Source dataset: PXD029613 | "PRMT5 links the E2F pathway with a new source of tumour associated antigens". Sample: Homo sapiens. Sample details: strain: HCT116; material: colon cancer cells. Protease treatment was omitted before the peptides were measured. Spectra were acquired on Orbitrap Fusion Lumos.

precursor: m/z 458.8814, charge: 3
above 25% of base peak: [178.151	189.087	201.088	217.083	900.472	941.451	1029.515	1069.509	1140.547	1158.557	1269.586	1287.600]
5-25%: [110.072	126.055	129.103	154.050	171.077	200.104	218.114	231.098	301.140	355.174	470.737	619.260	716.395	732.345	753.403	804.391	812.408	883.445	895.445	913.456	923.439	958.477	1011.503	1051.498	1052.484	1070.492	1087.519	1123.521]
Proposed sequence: SEEEFERIHQA - confident
Molecular formula: C58H87N17O22 | Monoisotopic mass: 1373.6212 Da | Mass error: +0.9 ppm | Intensity explained: 55% | Bond coverage: 7 of 10 | From protein: Nuclear factor related to kappa-B-binding protein (NFRKB, Q6P4R8) | Species: Homo sapiens | Order taken from the database: E6-I8, Q10-A11
Identified fragments:
1158.557  y9
189.087  a2
1140.547  y9-H2O
900.472  y7
1029.515  y8
1269.586  y10-H2O
201.088  y2-NH3
217.083  b2
1287.600  y10
200.104  y2-H2O
1011.503  y8-H2O
110.072  imm. H
753.403  y6
218.114  y2
883.445  y7-NH3
355.174  y3